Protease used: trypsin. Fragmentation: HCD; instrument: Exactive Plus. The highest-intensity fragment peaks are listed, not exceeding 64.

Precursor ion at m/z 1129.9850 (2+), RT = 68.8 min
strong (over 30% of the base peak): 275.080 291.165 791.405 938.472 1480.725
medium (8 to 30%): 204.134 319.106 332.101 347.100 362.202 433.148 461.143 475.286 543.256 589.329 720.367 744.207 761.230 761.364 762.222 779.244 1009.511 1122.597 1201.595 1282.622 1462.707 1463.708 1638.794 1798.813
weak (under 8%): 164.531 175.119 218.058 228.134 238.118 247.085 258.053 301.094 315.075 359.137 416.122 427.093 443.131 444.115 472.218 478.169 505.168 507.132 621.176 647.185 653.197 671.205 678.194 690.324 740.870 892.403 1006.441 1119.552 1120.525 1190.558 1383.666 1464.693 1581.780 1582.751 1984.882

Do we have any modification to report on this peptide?
Yes, this peptide has carbamidomethylation on C2, carbamidomethylation on C5 and carbamidomethylation on C10.

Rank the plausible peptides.
NC[+57.0215]GEC[+57.0215]GTPTC[+57.0215]LAFAMNLASGK, probability 0.99

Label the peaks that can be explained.
204.13 = y2; 291.17 = y3; 362.20 = y4; 475.29 = y5; 589.33 = y6; 720.37 = y7; 791.41 = y8; 938.47 = y9; 1009.51 = y10; 1122.60 = y11; 1282.62 = y12; 1383.67 = y13; 1480.73 = y14; 740.87 = y14²⁺; 1581.78 = y15; 1638.79 = y16; 1798.81 = y17; 1984.88 = y19; 275.08 = b2; 332.10 = b3; 461.14 = b4; 621.18 = b5; 678.19 = b6; 779.24 = b7; 1462.71 = y14-H2O; 1463.71 = y14-NH3; 258.05 = b2-NH3; 315.08 = b3-NH3; 443.13 = b4-H2O; 444.12 = b4-NH3; 761.23 = b7-H2O; 762.22 = b7-NH3; 247.09 = a2; 433.15 = a4; 218.06 = internal-C[+57.0215]G; 228.13 = internal-NL; 301.09 = internal-C[+57.0215]GT-H2O; 319.11 = internal-C[+57.0215]GT; 347.10 = internal-C[+57.0215]GE; 359.14 = internal-PTC[+57.0215]; 472.22 = internal-PTC[+57.0215]L; 507.13 = internal-C[+57.0215]GEC[+57.0215]; 543.26 = internal-PTC[+57.0215]LA; 690.32 = internal-PTC[+57.0215]LAF

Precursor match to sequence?
Since the calculated m/z is 1129.9867, the error works out to -1.5 ppm.

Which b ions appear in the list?
b2, b3, b4, b5, b6 and b7.

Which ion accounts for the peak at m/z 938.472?
Ion: y9. m/z: 938.472. Corresponds to the last 9 residues (FAMNLASGK), charge 1+.